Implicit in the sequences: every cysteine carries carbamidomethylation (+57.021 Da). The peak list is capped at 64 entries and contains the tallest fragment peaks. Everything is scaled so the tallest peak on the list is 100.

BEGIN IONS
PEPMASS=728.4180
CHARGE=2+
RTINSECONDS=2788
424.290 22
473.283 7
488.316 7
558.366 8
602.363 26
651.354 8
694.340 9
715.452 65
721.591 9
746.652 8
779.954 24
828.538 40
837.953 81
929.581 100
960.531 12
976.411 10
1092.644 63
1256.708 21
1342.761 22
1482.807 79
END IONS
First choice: LSYYTILNLLSR
Chance of being right: 99%
Mods: none | Chemical formula: C68H110N16O19 | Share of listed intensity explained: 52% | Bond coverage: 7 of 11 | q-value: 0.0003 | Measured neutral mass: 1454.821 Da | Order not fixed by the main ion series: S2-Y3, L9-R12
Peak annotations: 488.316 (y4), 602.363 (y5), 715.452 (y6), 828.538 (y7), 929.581 (y8), 1092.644 (y9), 1342.761 (y11)

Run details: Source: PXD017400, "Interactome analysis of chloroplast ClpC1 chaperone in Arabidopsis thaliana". Source organism: Arabidopsis thaliana. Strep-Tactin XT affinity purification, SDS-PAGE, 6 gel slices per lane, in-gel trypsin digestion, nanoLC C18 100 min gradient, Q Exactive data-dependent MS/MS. Experimental condition: material: rosette leaf, StrepTactin affinity eluate. Proteolytic enzyme: trypsin. Spectra from Q Exactive.